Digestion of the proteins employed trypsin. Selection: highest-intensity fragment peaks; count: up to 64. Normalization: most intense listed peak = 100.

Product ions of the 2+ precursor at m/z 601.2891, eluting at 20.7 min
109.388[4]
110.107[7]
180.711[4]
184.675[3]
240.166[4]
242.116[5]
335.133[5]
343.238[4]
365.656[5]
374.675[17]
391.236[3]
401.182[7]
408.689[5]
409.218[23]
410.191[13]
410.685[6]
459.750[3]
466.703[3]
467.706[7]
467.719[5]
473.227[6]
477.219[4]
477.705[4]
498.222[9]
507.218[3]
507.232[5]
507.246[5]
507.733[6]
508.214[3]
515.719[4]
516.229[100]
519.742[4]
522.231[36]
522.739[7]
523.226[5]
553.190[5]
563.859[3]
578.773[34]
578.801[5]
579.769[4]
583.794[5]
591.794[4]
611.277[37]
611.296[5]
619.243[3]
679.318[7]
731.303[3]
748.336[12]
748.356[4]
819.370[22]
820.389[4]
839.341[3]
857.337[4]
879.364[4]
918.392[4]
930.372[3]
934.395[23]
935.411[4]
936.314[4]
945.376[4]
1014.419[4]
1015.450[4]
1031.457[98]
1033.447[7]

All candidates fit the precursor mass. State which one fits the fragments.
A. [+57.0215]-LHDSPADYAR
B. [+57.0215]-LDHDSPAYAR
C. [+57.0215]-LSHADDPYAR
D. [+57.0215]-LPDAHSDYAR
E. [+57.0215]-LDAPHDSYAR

The answer is D, [+57.0215]-LPDAHSDYAR. Series b and y, matched ions: 3 for A, 3 for B, 3 for C, 10 for D and 6 for E.

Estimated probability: 0.90
Interpreted peaks: 240.166 a2, 374.675 y6(2+), 401.182 y7-H2O(2+), 409.218 y3, 410.191 y7(2+), 467.706 y8(2+), 507.218 y4-NH3, 507.232 y9-H2O(2+), 507.733 y9-H2O(2+)+i, 508.214 int. PDAHS, 516.229 y9(2+), 611.277 y5, 731.303 y6-NH3, 748.336 y6, 819.370 y7, 934.395 y8, 1014.419 y9-NH3, 1031.457 y9